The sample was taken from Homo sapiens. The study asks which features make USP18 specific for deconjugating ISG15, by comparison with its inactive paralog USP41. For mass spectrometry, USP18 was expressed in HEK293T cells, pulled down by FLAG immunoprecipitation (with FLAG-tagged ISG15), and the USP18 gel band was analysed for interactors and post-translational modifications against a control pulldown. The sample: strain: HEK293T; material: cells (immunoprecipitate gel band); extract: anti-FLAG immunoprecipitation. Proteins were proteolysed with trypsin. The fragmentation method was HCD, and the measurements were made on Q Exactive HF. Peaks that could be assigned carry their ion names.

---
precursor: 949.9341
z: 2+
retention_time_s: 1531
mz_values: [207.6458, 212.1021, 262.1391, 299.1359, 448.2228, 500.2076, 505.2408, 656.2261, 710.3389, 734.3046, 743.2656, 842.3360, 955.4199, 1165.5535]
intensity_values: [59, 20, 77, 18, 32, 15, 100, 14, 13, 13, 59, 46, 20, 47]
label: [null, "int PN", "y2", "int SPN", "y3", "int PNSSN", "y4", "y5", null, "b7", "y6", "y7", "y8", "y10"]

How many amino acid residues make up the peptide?
Residues: 17.

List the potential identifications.
FSPNSSNPIIVSC[+47.9847]GWDK, 90%

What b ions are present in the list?
b7.

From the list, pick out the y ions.
y2, y3, y4, y5, y6, y7, y8 and y10.